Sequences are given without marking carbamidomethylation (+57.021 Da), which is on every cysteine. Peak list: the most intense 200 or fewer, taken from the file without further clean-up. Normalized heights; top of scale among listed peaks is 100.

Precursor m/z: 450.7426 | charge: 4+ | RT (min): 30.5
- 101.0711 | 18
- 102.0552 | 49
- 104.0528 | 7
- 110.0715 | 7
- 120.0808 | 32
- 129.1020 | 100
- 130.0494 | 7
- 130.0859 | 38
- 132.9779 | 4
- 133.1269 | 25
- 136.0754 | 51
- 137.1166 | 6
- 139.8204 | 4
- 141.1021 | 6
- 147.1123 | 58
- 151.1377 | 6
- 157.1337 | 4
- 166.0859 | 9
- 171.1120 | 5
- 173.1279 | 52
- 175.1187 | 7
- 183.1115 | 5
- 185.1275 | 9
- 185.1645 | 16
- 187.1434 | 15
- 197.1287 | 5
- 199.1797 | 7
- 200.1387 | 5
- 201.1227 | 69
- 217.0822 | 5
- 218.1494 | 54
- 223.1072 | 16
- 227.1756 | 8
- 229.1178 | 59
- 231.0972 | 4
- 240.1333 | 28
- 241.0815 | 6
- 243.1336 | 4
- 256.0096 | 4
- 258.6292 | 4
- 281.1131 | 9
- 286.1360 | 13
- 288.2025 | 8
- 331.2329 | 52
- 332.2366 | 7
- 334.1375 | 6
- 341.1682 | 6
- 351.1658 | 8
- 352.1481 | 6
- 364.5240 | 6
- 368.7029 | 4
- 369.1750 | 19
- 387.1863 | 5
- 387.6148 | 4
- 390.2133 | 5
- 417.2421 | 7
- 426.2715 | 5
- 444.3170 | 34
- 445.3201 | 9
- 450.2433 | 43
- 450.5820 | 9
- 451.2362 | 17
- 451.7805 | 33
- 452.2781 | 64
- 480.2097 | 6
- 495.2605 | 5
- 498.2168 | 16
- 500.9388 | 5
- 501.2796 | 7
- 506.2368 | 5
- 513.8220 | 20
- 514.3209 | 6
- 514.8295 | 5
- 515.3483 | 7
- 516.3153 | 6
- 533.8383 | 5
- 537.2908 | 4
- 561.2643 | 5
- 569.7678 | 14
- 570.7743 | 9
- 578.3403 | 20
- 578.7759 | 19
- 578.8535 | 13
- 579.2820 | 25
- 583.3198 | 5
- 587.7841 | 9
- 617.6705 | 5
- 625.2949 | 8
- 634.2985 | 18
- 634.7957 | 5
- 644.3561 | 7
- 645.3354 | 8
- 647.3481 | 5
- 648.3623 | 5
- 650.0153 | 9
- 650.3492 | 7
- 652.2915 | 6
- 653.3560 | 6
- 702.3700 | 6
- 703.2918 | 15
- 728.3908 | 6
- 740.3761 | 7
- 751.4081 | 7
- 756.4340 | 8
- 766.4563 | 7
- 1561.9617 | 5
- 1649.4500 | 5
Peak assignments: {"147.1123": "y1 +K", "218.1494": "y2 +A", "331.2329": "y3 +L", "444.3170": "y4 +L", "515.3483": "y5 +A", "513.8220": "y9^2+", "578.3403": "y10^2+ +E", "387.1863": "b3 +EKE", "129.1020": "y1-18", "130.0859": "y1-17", "200.1387": "y2-18", "201.1227": "y2-17", "240.1333": "b2-18", "369.1750": "b3-18", "498.2168": "b4-18", "506.2368": "b8-18^2+", "634.2985": "b10-18^2+", "102.0552": "a1", "426.2715": "internal-QALL", "101.0711": "imm(Q)", "332.2366": "y3 M+1", "445.3201": "y4 M+1", "514.3209": "y9^2+ M+1", "634.7957": "b10-18^2+ M+1"}
Best hit: EKEEEEVRQQALLAK
Confidence: 99%
PTMs: none | Elemental formula: C76H130N22O28 | Cleavages seen: 8 of 14 | Protein match: DnaJ homolog subfamily C member 2 (DNAJC2, Q99543) | Protein's organism: Homo sapiens

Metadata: Source species: Homo sapiens. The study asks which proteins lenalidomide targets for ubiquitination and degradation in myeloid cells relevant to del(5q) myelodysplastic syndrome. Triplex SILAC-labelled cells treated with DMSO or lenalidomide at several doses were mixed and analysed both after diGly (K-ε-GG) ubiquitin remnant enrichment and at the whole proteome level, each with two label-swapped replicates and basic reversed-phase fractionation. Recorded for this sample: extract: whole proteome; method: triplex SILAC (light/medium/heavy), basic reversed-phase fractionation, Q Exactive; silac mix: light lenalidomide 1 uM, medium lenalidomide 10 uM, heavy DMSO; fraction: 09. The peptides result from digestion with trypsin. Fragmentation used: HCD.